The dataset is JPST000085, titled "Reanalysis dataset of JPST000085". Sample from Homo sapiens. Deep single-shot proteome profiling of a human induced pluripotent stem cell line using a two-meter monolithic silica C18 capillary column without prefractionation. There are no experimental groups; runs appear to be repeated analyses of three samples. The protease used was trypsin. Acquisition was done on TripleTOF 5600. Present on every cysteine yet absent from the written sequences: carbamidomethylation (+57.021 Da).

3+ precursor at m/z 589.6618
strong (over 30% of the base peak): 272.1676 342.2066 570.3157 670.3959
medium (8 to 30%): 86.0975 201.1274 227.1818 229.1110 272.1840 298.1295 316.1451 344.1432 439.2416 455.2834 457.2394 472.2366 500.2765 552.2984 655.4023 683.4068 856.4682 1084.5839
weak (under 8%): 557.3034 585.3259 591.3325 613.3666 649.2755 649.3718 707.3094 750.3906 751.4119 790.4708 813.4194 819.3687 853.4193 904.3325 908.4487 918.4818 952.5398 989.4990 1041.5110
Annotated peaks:
272.1676: y2
500.2765: y4
613.3666: y5
670.3959: y6
1084.5839: y10
342.2066: b3
455.2834: b4
570.3157: b5
683.4068: b6
552.2984: b5-H2O
655.4023: a6
344.1432: internal DID
86.0975: immonium L/I
Best hit: ILDIDIPMSVGIIDPR
Conf.: 0.99
Mods: none
Error: -0.7 ppm
Explained intensity: 60%
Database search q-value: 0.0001
Observed mass: 1765.964 Da
Stretches of unproven order: I1-D3, P7-V10, I13-D14, P15-R16